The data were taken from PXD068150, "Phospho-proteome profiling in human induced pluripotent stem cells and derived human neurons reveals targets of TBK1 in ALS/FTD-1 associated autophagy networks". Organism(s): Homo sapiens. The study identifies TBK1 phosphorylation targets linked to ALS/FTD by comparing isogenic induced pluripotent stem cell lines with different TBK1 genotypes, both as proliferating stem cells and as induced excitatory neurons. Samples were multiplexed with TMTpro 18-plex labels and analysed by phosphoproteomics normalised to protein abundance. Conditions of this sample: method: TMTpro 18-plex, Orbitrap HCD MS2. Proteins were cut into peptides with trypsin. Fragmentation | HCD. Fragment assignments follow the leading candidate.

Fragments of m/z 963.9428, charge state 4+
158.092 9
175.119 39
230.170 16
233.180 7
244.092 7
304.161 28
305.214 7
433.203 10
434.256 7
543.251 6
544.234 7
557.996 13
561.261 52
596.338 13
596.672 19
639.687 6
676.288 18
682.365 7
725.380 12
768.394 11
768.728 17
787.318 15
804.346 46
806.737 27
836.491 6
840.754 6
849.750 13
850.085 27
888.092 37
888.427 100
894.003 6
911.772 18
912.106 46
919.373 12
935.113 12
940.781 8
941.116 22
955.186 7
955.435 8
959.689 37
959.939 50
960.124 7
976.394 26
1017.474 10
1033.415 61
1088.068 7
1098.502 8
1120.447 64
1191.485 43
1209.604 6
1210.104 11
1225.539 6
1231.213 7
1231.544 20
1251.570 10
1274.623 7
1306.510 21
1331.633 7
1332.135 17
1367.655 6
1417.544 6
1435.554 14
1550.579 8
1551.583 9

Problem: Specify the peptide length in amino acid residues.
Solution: It has 25 residues.

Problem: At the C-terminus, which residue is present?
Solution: Arginine, symbol R.

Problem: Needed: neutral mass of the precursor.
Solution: M = (m/z − 1.00728) × 4 = 3851.742 Da.

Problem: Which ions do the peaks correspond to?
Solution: y(1) 175.119, y(2) 304.161, y(3) 433.203, y(4) 561.261, y(5) 676.288, y(6) 804.346, y(7) 919.373, y(8) 976.394, y(9) 1033.415, y(10) 1120.447, y(11) 1191.485, y(12) 1306.510, y(13) 1435.554, y(14) 1550.579, b(1) 434.256, b(6)²⁺ 836.491, b(6)³⁺ 557.996, b(7)²⁺ 894.003, b(7)³⁺ 596.338, b(9)³⁺ 682.365, b(10)³⁺ 725.380, b(11)³⁺ 768.394, b(12)²⁺ 1209.604, b(12)³⁺ 806.737, b(13)³⁺ 849.750, b(14)²⁺ 1331.633, b(14)³⁺ 888.092, b(15)³⁺ 911.772, b(16)³⁺ 940.781, y(1)-NH3 158.092, y(4)-H2O 543.251, y(4)-NH3 544.234, y(6)-NH3 787.318, y(13)-H2O 1417.544, precursor-NH3⁴⁺ 959.689, int. DQ 244.092, intact tag 305.214, b(7)³⁺ isotope 596.672, b(11)³⁺ isotope 768.728, b(13)³⁺ isotope 850.085, b(14)³⁺ isotope 888.427, b(15)³⁺ isotope 912.106, b(16)³⁺ isotope 941.116, precursor-NH3⁴⁺ isotope 959.939, b(12)²⁺ isotope 1210.104, b(14)²⁺ isotope 1332.135, y(14) isotope 1551.583

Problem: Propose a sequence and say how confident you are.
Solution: [+304.2071]-EK[+304.2071]EK[+304.2071]EDDEEEEDEDASGGDQDQEER (99%)